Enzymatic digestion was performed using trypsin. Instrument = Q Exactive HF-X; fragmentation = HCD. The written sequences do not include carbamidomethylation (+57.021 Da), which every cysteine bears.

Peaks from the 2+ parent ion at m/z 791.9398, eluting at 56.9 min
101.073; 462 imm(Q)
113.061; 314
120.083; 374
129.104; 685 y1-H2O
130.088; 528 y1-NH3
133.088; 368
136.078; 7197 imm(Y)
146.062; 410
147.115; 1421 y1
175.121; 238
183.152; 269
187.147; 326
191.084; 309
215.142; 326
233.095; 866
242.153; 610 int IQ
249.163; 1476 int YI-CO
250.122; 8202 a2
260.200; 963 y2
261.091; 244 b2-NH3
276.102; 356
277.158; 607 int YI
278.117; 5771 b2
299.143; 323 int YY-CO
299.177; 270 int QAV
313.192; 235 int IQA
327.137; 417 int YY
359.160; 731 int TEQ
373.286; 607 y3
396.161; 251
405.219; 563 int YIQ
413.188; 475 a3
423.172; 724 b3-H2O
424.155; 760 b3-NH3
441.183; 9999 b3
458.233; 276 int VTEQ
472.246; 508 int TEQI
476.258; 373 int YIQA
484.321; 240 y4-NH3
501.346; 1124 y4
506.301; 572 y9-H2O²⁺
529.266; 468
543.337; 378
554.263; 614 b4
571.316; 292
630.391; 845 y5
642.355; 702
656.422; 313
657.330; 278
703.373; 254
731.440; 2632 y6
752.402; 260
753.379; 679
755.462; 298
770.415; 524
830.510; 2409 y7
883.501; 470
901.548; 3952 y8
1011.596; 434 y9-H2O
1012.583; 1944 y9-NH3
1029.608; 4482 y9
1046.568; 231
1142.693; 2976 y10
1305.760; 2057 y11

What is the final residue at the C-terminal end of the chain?
Lysine [K].

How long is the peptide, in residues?
Residue count: 13.

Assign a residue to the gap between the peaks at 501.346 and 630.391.
The match is glutamate (E): gap 129.045, residue mass 129.043.

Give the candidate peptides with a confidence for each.
NYYIQAVTEQIIK, probability 99%

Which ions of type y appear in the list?
y1, y2, y3, y4, y5, y6, y7, y8, y9, y10 and y11.

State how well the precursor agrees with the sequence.
m/z calculated: 791.9274. Resulting error: +15.7 ppm.

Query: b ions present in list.
b2, b3 and b4.